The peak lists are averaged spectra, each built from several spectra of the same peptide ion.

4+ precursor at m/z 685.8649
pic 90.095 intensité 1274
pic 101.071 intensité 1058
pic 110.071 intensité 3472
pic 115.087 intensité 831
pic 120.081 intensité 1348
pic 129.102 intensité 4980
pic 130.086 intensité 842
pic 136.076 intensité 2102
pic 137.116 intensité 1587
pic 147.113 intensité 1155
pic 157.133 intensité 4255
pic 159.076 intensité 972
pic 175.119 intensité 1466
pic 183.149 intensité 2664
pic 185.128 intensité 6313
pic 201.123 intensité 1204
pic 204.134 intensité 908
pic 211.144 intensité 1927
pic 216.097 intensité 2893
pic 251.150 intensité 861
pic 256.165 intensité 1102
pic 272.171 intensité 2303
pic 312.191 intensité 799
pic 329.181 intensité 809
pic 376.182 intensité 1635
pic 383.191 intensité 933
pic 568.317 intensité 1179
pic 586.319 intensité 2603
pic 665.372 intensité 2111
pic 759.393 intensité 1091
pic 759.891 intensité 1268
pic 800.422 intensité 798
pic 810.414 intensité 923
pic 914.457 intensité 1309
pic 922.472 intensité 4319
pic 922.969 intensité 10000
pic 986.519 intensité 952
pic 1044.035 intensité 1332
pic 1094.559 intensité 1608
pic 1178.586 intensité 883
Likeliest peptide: LAASPLTN[+0.9840]KPQTPSRPASEQPPAQPR [likely]; or LAASPLTNKPQTPSRPASEQ[+0.9840]PPAQPR [unlikely]
Localization is not certain.
Protein match: Methyl-accepting chemotaxis protein II (tar, P07017) | Location: 515-540
Peaks accounted for for the first candidate:
m/z 175.119: y1
m/z 272.171: y2
m/z 568.317: y5
m/z 665.372: y6
m/z 922.472: y8
m/z 759.393: y14^2
m/z 986.519: y18^2
m/z 1044.035: y19^2
m/z 1094.559: y20^2
m/z 185.128: b2
m/z 256.165: b3
m/z 157.133: a2
m/z 312.191: internal-PLT
m/z 101.071: Q immonium
m/z 759.891: y14^2+i

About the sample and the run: Sample species: Escherichia coli. Note that fragmentation was by HCD.